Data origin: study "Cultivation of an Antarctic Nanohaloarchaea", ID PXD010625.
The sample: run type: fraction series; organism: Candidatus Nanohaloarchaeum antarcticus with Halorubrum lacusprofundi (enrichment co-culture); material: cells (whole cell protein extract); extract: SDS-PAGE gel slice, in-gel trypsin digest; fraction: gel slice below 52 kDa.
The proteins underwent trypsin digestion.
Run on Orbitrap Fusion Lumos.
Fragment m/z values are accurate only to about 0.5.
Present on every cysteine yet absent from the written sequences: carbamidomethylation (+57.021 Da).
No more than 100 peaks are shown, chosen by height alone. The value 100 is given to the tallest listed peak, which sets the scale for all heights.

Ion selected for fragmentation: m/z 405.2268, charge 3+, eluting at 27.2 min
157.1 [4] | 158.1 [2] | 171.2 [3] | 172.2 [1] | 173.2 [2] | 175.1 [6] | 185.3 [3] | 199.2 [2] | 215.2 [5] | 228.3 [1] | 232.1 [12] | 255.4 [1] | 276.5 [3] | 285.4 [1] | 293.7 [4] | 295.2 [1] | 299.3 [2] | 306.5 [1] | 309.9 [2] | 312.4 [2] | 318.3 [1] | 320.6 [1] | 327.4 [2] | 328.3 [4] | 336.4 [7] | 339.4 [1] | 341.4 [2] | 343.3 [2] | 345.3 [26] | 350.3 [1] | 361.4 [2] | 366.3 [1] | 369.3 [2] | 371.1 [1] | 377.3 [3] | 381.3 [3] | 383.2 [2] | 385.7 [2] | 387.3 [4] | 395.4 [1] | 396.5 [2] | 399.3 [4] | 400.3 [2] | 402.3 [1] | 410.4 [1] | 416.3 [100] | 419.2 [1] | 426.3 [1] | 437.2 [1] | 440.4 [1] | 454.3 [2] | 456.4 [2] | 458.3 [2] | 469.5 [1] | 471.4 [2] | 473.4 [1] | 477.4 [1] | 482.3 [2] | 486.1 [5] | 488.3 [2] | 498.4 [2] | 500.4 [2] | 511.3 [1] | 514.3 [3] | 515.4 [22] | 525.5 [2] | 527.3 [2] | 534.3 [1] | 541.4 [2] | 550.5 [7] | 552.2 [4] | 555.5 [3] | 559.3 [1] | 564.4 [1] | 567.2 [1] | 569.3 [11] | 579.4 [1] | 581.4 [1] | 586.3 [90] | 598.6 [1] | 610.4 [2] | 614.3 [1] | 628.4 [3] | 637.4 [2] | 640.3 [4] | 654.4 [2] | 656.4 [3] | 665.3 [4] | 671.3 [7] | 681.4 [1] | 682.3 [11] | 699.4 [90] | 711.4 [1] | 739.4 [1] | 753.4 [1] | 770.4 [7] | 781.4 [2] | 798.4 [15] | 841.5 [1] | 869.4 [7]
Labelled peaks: 157.1: y1-H2O | 175.1: y1 | 215.2: y2-NH3 | 232.1: y2 | 293.7: b5 2+ | 328.3: y3-NH3 | 345.3: y3 | 383.2: b3-NH3 | 416.3: y4 | 515.4: y5 | 550.5: y10 2+ | 569.3: b5-NH3 | 586.3: b5 | 628.4: y6 | 682.3: b6-NH3 | 699.4: b6 | 781.4: b7-NH3 | 798.4: b7 | 869.4: b8
Ranked matches:
1. NERADLVALGR (confidence 0.99)
Molecular formula: C50H88N18O17
Mass error: +0.9 ppm
Intensity explained: 72%
Backbone bonds with an ion: 7 of 10
Residues the ladder does not order: E2-D5